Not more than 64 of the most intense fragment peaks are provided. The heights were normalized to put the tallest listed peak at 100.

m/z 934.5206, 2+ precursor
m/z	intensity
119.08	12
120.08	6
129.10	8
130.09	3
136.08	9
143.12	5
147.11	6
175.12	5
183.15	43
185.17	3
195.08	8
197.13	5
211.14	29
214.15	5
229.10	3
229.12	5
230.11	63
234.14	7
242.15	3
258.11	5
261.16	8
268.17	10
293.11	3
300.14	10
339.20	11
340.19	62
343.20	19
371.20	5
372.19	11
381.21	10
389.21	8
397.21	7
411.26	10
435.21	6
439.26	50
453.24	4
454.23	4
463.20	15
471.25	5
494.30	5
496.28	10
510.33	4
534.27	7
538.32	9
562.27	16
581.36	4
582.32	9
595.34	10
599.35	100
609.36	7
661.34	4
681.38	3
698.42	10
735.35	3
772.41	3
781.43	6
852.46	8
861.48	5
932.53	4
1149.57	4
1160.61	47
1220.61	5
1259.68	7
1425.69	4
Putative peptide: GIPIEVVPMAYVPIQNK
Confidence: 99%
Molecular formula: C87H142N20O23S; Error: -0.6 ppm; Order taken from the database: G1-P3, I4-V6, P8-M9, P13-I14
What each peak is:
| m/z | ion |
|---|---|
| 147.11 | y(1) |
| 261.16 | y(2) |
| 389.21 | y(3) |
| 599.35 | y(5) |
| 698.42 | y(6) |
| 861.48 | y(7) |
| 932.53 | y(8) |
| 1160.61 | y(10) |
| 1259.68 | y(11) |
| 268.17 | b(3) |
| 609.36 | b(6) |
| 129.10 | y(1)-H2O |
| 130.09 | y(1)-NH3 |
| 371.20 | y(3)-H2O |
| 372.19 | y(3)-NH3 |
| 582.32 | y(5)-NH3 |
| 143.12 | a(2) |
| 300.14 | int(PMA) |
| 339.20 | int(PIQ) |
| 340.19 | int(PIE) |
| 439.26 | int(PIEV) |
| 453.24 | int(PIQN) |
| 463.20 | int(PMAY) |
| 538.32 | int(PIEVV) |
| 562.27 | int(PMAYV) |
| 136.08 | imm. Y |

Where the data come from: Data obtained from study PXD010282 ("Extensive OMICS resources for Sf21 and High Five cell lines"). The study covers Spodoptera frugiperda and Trichoplusia ni. Conditions of this sample: strain: Sf21; material: cells; extract: tryptic peptides, high pH reversed-phase prefractionated; method: MaxQuant Andromeda peak list, HCD FTMS. Proteins were cut into peptides with trypsin. These are deconvoluted peaks, so an ion of higher charge, the precursor included, can appear at its 1+ m/z.